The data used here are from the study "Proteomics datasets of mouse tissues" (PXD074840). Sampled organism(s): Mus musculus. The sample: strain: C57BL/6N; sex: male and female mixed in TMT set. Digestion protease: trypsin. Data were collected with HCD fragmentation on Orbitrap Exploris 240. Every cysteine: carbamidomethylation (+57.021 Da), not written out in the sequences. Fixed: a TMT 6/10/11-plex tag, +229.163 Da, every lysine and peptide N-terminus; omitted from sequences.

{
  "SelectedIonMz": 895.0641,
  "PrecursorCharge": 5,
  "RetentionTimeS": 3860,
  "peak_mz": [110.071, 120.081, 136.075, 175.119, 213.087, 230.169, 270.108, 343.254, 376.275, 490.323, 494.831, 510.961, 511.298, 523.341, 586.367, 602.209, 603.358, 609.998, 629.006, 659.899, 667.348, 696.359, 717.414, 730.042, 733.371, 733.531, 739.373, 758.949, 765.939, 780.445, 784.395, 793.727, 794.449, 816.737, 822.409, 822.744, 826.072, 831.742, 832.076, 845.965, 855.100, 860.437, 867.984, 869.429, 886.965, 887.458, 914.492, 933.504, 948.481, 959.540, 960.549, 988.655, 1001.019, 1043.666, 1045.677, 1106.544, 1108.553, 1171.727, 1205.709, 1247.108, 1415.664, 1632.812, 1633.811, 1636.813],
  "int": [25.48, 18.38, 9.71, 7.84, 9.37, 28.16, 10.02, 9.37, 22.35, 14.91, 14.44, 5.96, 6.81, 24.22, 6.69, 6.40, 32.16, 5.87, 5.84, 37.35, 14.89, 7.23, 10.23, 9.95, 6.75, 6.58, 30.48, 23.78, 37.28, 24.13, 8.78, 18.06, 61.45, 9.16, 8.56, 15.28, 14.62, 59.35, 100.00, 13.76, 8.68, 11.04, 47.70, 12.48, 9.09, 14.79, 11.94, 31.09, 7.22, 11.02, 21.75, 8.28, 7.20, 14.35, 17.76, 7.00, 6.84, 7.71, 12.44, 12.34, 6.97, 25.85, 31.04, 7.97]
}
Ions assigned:
y1 +K: 376.275
y2 +K: 733.531
y5 +PGT: 988.655
y5 2+: 494.831
y6 +G: 1045.677
y6 2+: 523.341
y7 +C: 1205.709
y7 2+: 603.358
y8 2+ +I: 659.899
y9 2+ +D: 717.414
y10 2+ +P: 765.939
y10 3+: 510.961
y11 2+ +G: 794.449
y12 2+ +F: 867.984
y13 2+ +M: 933.504
b1 +L: 343.254
b2 +F: 490.323
b7: 959.540
b10 2+ +QKD: 780.445
b11 2+ +M: 845.965
b12 2+ +H: 914.492
b12 3+: 609.998
b13 3+ +G: 629.006
b14 3+ +D: 667.348
b15 3+ +S: 696.359
b16 2+ +E: 1108.553
b16 3+: 739.373
b17 3+ +Y: 793.727
b18 2+ +N: 1247.108
b18 3+: 831.742
b19 3+ +I: 869.429
b25 2+: 1633.811
internal PD: 213.087
internal GPD: 270.108
imm(H): 110.071
imm(F): 120.081
imm(Y): 136.075
cleaved tag: 230.169
y10 3+ isotope: 511.298
b18 3+ isotope: 832.076
Peptide call: LFPSGLDQKDMHGDSEYNIMFGPDICGPGTKK [firm]
Modified residues: only the fixed ones
Chemical formula: C187[13C]16H316N44[15N]4O58S3
Bond coverage: 23 of 31
Organism: Mus musculus
Neutral mass: 4470.284 Da
Order not shown by the fragments: P3-D7, Q8-D10, P28-T30